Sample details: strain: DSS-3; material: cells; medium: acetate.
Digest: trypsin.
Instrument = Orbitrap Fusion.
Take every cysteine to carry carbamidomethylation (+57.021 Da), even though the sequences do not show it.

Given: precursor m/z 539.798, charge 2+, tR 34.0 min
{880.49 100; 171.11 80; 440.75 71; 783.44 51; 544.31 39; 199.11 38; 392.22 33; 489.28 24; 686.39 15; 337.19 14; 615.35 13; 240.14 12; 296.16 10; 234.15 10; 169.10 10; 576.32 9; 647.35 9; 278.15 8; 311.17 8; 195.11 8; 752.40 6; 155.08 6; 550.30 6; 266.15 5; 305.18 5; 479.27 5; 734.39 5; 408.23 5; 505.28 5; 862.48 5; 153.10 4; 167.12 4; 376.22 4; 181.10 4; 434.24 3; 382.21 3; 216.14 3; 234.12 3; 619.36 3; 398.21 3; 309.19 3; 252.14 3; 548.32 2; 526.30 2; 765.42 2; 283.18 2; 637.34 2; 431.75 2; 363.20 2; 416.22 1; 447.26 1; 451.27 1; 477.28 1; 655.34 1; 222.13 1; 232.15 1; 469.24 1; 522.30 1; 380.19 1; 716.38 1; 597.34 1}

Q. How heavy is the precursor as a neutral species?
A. 1077.581 Da, where the mass equals 2 times (m/z − 1.00728).

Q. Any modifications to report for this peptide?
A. No modification to report.

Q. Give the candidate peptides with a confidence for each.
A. TPPPAAPAAASK (prob. 99%)

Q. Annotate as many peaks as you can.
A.
PP-CO internal 167.12
PA internal 169.10
a2 171.11
b2-H2O 181.10
PP internal 195.11
b2 199.11
y2-H2O 216.14
y2 234.15
PAA internal 240.14
PPA internal 266.15
b3-H2O 278.15
b3 296.16
y3 305.18
AAPA internal 311.17
PPAA internal 337.19
PPPA internal 363.20
y4 376.22
y9(2+) 392.22
PAAAS internal 398.21
PAAPA internal 408.23
y10-H2O(2+) 431.75
PPPAA internal 434.24
y10(2+) 440.75
y5 447.26
PAAPAA internal 479.27
y11(2+) 489.28
PPAAPA internal 505.28
y6-H2O 526.30
y6 544.31
y7-H2O 597.34
y7 615.35
y8 686.39
y9-H2O 765.42
y9 783.44
y10-H2O 862.48
y10 880.49

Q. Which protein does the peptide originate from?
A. Mechanosensitive ion channel family protein (SPO1922, Q5LS48, Ruegeria pomeroyi), residues 782 to 793.